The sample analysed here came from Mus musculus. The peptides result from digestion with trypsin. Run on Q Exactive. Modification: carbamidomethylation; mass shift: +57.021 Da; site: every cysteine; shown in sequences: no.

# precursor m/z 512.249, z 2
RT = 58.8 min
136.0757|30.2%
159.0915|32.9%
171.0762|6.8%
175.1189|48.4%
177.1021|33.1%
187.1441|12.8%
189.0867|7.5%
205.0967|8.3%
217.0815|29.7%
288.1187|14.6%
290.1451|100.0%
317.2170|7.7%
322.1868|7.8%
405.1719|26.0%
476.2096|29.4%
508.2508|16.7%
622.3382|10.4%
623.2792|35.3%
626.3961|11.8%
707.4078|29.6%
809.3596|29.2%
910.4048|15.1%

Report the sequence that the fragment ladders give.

The precursor has m/z 512.249 and charge 2+, which gives a neutral mass of 1022.483 Da.

y series from the C-terminal end, starting value H2O + H+ (19.018):
y1 175.1189: +156.1011 = R
y2 290.1451: +115.0262 = D
y3 405.1719: +115.0268 = maybe D
y4 476.2096: +71.0377 = A
y5 623.2792: +147.0696 = F
y6 809.3596: +186.0804 = W
y7 910.4048: +101.0452 = T
From the final y ion to the full peptide (MH+): 113.09 = L/I

Putting the steps together: LTWFA[115.0268 Da]DR. This is not a full sequence. Each L may be isoleucine.

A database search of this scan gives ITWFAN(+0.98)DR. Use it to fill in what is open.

- N(+0.98): calculated 115.027, observed 115.0268
The whole peptide comes to 1022.482 Da, against 1022.483 measured.

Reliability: secure, 99%
Explained peaks: 159.0915 imm. W, 175.1189 y1, 187.1441 a2, 290.1451 y2, 405.1719 y3, 476.2096 y4, 623.2792 y5, 809.3596 y6, 910.4048 y7